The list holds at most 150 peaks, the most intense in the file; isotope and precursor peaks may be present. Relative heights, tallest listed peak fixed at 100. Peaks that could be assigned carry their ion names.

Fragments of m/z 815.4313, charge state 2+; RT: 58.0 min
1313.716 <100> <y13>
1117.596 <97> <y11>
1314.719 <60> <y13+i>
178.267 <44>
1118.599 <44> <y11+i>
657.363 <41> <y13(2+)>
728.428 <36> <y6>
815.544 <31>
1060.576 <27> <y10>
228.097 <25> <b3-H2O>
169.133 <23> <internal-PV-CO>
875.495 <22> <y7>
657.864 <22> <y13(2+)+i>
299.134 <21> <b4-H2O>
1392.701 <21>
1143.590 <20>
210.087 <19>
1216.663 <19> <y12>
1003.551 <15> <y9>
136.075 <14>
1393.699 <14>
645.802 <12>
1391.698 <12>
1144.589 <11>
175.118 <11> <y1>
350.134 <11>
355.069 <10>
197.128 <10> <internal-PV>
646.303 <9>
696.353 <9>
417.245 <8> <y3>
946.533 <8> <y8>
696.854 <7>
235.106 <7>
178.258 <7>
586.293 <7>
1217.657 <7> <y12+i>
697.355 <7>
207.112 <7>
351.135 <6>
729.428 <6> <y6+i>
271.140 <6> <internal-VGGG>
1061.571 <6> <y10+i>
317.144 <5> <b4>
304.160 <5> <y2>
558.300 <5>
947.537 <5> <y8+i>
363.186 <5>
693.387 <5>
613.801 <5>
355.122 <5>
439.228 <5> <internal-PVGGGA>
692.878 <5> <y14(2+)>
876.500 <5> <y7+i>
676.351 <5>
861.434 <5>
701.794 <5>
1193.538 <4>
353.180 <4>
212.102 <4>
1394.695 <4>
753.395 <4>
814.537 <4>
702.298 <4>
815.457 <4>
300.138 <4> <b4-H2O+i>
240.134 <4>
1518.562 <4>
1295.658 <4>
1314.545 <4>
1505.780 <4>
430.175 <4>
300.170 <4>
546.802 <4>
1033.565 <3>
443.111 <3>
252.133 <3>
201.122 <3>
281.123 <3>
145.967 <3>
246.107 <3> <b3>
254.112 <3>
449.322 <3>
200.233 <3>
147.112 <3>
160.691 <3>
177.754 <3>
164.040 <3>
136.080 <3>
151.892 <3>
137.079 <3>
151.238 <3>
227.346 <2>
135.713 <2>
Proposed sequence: GSTAPVGGGAFPTIIER
How sure: 99%
Calculated mass: 1628.8522 Da; Mass error: -2.6 ppm; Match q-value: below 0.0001; Order taken from the database: G1-T3, P12-I14

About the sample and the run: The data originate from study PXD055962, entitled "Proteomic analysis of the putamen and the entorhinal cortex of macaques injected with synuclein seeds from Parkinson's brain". Sample details: organism: Papio (baboon). Protein digestion was performed with trypsin. Tandem mass spectra were obtained on Orbitrap Fusion Lumos by means of HCD fragmentation.